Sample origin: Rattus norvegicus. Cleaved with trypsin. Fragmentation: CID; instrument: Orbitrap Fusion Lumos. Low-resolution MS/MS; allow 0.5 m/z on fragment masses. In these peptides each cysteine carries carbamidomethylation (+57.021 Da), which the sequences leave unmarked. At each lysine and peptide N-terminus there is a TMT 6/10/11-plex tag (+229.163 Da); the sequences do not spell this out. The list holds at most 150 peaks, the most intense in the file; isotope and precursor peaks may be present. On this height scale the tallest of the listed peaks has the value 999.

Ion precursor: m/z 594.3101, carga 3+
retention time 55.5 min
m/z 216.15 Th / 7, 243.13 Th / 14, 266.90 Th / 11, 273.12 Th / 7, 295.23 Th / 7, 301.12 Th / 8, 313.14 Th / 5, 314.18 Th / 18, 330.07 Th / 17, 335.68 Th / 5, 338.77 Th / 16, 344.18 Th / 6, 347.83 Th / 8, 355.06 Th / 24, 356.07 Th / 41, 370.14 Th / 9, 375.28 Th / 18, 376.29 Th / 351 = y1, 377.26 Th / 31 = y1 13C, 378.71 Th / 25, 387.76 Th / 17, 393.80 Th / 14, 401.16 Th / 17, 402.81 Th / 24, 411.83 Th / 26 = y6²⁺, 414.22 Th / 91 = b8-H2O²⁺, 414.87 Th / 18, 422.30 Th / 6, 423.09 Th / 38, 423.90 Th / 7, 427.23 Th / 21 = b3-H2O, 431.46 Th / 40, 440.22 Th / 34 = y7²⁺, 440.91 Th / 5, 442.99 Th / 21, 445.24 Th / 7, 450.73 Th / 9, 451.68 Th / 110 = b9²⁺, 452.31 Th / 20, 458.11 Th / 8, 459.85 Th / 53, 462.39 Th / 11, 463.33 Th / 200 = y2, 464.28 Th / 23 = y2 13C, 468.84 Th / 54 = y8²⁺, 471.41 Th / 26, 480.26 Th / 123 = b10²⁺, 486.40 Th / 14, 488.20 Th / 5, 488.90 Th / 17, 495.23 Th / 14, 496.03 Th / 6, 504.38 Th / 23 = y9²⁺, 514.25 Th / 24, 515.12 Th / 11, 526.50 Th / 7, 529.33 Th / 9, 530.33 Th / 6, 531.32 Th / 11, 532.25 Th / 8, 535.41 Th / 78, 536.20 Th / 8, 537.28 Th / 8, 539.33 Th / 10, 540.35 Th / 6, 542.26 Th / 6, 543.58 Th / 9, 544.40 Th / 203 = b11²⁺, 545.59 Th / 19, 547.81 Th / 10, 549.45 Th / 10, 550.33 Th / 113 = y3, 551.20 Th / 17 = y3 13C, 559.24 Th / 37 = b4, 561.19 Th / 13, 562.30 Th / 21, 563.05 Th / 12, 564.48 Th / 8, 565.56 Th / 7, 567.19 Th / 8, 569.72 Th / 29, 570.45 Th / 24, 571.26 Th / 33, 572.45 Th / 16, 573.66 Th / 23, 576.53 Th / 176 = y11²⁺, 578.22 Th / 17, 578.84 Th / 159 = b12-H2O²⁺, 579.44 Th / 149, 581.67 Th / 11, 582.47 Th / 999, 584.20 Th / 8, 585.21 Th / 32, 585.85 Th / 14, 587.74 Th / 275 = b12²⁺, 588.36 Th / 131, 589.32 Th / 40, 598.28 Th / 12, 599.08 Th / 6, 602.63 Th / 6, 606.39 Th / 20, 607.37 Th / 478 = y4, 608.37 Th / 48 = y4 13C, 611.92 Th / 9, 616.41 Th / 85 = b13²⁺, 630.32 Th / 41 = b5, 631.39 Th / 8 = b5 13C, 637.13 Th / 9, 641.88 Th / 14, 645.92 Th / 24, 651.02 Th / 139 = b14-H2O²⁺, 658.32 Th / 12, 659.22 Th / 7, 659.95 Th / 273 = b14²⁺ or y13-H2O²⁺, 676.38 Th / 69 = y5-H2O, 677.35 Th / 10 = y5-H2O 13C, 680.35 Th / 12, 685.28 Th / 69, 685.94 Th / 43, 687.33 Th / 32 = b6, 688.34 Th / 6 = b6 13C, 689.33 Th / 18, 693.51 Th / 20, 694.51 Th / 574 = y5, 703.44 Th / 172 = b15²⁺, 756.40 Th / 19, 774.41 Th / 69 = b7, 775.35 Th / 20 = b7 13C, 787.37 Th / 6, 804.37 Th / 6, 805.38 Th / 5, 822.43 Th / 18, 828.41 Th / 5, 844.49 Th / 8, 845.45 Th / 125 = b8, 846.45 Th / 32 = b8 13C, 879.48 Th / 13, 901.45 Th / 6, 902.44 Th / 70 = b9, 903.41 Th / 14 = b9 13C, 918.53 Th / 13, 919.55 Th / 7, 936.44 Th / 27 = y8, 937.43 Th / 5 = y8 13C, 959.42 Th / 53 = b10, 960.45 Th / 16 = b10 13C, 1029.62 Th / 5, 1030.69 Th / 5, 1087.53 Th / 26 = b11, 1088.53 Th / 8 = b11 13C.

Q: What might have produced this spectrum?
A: ASGNAGSAGGQSGSSK [confident]